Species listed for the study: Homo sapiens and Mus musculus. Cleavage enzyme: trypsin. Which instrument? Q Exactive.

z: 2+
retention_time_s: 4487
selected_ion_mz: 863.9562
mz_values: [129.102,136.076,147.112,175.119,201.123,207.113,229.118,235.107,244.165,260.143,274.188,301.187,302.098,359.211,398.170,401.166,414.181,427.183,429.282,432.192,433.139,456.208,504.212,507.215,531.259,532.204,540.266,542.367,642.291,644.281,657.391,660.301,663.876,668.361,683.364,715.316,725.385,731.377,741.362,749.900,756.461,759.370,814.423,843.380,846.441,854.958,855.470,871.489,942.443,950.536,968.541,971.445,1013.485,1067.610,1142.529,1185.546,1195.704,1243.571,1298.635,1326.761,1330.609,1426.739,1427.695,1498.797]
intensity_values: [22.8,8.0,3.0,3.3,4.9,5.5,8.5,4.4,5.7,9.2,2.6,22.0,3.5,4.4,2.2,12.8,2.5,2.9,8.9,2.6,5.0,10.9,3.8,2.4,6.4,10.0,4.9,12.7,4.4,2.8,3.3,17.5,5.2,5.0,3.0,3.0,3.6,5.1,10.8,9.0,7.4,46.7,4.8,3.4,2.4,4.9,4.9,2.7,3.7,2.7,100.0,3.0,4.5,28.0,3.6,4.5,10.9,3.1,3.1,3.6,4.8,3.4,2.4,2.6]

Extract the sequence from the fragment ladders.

The precursor, m/z 863.9562 with charge state 2+, has neutral mass 1725.898 Da.

Beginning at water plus a proton (19.018), read the y ions from the C-terminus:
y1 147.112: +128.094 = K
y2 244.165: +97.053 = P
y3 301.187: +57.022 = G
y4 429.282: +128.095 = K
y5 542.367: +113.085 = L/I
y6 657.391: +115.024 = D
y7 756.461: +99.070 = V
y8 871.489: +115.028 = D
y9 968.541: +97.052 = P
y10 1067.610: +99.069 = V
y11 1195.704: +128.094 = K
y 1498.797: +303.093 = unidentified residues
The gap from the last y ion to the whole peptide (MH+) is 228.11, which corresponds to a gap that may be D + L/I, or E + V, or M + P (this step gives no order)

b series | from N-terminus | start H+ (1.007):
b2 229.118: +228.111 = a gap that may be D + L/I, or E + V, or M + P (this step gives no order)
b4 401.166: +172.048 = a gap that may be D + G (this step gives no order)
b5 532.204: +131.038 = M
b6 660.301: +128.097 = K
b7 759.370: +99.069 = V
b9 971.445: +212.075 = a gap that may be D + P (this step gives no order)
b11 1185.546: +214.101 = a gap that may be D + V (this step gives no order)
b12 1298.635: +113.089 = L/I

These singly charged ions give only part of the sequence: [gap 228.111][gap 172.048]MKVPDVDLKGPK. L stands for leucine or isoleucine, which have the same mass.

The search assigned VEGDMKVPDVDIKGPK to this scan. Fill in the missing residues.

Gap 228.111 -> VE (228.111)
Gap 172.048 -> GD (172.048)
Total: 1725.897 Da calculated, 1725.898 Da from the precursor.

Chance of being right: 0.99
Identified fragments:
y1-H2O	129.102
y1	147.112
a2	201.123
b2	229.118
y2	244.165
internal MK	260.143
y3	301.187
internal EGD	302.098
internal MKV	359.211
b4	401.166
internal PDVD	427.183
y4	429.282
internal GDMK	432.192
internal EGDM	433.139
a5	504.212
b5	532.204
internal PDVDI	540.266
y5	542.367
b6-H2O	642.291
y6	657.391
b6	660.301
y12++	663.876
internal PDVDIK	668.361
a7	731.377
b7-H2O	741.362
y14++	749.900
y7	756.461
b7	759.370
y15++	814.423
parent-H2O++	854.958
y8	871.489
y9-H2O	950.536
y9	968.541
b9	971.445
y10	1067.610
b11	1185.546
y11	1195.704
b12	1298.635
y14	1498.797